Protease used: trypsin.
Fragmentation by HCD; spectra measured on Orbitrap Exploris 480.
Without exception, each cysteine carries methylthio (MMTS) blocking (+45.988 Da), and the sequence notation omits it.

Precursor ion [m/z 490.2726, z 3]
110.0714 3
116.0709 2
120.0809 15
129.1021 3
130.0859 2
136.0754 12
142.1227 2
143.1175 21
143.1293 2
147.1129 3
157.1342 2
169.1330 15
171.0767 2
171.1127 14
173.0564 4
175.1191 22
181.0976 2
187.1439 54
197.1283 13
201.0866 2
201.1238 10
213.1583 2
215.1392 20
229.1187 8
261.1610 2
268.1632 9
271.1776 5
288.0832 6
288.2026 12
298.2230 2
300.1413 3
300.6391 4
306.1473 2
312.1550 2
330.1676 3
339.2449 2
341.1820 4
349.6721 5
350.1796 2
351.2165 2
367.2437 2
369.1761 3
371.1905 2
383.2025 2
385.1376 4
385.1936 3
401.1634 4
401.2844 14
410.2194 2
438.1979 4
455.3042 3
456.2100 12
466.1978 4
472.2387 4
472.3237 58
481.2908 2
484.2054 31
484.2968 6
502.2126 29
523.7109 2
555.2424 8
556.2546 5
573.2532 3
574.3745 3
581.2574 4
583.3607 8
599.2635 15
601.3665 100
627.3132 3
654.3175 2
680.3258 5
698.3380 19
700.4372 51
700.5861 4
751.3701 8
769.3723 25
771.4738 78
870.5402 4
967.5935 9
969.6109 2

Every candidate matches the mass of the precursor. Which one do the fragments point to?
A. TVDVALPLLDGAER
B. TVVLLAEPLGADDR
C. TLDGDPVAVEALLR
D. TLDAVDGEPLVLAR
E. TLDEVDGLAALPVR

Chosen: C (TLDGDPVAVEALLR). Per candidate, the matched b and y ions number 2 for A, 2 for B, 16 for C, 3 for D and 3 for E.

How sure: 99%
Peak identities:
- 143.1175: internal VA-CO
- 171.1127: internal VA
- 173.0564: internal DG
- 175.1191: y1
- 187.1439: a2
- 197.1283: b2-H2O
- 201.0866: internal EA
- 201.1238: internal LD-CO
- 215.1392: b2
- 229.1187: internal LD
- 268.1632: internal PVA
- 271.1776: y2-NH3
- 288.0832: internal DGD
- 288.2026: y2
- 312.1550: b3-H2O
- 330.1676: b3
- 369.1761: b4-H2O
- 371.1905: internal AVEA
- 385.1376: internal DGDP
- 401.1634: internal LDGD
- 401.2844: y3
- 472.3237: y4
- 484.2054: b5-H2O
- 484.2968: y9(2+)
- 502.2126: b5
- 581.2574: b6-H2O
- 583.3607: y5-H2O
- 599.2635: b6
- 601.3665: y5
- 680.3258: b7-H2O
- 698.3380: b7
- 700.4372: y6
- 751.3701: b8-H2O
- 769.3723: b8
- 771.4738: y7
- 870.5402: y8
- 967.5935: y9